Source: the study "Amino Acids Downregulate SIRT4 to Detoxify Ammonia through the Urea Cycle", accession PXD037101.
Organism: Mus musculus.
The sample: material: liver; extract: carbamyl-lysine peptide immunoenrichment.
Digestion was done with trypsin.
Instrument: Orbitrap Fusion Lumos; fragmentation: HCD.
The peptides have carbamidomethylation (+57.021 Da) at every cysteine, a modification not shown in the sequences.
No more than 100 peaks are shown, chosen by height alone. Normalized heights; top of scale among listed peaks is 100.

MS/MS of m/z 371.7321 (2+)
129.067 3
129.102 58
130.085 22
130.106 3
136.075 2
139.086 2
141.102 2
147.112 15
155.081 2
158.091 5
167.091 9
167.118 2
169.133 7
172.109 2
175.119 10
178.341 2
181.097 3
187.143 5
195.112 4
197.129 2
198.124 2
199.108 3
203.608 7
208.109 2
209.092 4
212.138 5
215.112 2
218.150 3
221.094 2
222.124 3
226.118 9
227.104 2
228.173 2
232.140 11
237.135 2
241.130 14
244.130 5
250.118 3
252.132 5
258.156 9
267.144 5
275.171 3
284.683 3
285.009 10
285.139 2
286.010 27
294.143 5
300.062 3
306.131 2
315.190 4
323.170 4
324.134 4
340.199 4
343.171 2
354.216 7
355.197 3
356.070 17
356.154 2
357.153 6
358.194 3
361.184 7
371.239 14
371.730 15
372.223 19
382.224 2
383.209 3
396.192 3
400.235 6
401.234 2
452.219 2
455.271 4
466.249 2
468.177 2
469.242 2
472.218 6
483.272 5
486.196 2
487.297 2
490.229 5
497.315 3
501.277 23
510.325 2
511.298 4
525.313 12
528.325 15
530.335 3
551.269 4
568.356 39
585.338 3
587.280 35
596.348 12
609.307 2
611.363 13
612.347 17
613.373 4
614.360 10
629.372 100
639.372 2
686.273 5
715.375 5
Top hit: ITRPGAK - probable
Chemical formula: C32H59N11O9
Calculated mass: 741.4497 Da
Error: -0.1 ppm
Share of listed intensity explained: 46%
Bond coverage: 5 of 6
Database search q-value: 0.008
Source protein: DnaJ homolog subfamily B member 11 (Dnajb11, Q99KV1)
Position in protein: 292-298
Protein's organism: Mus musculus
Labelled peaks: 147.11 is y1, 218.15 is y2, 275.17 is y3, 528.33 is y5, 629.37 is y6, 315.19 is y6^2, 525.31 is b5, 596.35 is b6, 129.10 is y1-H2O, 130.09 is y1-NH3, 355.20 is y4-NH3, 511.30 is y5-NH3, 611.36 is y6-H2O, 612.35 is y6-NH3, 197.13 is b2-H2O, 354.22 is b3-NH3, 187.14 is a2, 568.36 is a6, 371.73 is prec^2, 226.12 is int(PGA), 130.11 is y1-H2O 13C